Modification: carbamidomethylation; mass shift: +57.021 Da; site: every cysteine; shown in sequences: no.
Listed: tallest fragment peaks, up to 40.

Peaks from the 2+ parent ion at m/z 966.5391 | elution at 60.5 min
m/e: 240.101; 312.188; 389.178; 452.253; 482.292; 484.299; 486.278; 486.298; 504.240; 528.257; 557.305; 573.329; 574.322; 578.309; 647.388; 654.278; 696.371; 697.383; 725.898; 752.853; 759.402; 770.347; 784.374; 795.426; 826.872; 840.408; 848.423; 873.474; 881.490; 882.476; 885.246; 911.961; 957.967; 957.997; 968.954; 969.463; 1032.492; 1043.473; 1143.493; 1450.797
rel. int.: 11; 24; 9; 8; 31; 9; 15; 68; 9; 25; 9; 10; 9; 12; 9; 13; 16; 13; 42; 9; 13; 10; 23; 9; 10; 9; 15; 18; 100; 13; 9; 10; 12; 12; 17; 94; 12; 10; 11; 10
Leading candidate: GIPLTPQQAQELGIPLTR (uncertain)
Identified fragments: y4+ = 486.30 | y13+ = 1450.80 | y13++ = 725.90 | y16++ = 881.49 | b5+ = 482.29 | int PLT = 312.19

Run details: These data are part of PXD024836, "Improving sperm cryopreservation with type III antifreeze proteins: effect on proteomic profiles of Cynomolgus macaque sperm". Sample details: organism: Macaca fascicularis; material: sperm. Cleavage enzyme: trypsin. Mass spectrometer: timsTOF Pro.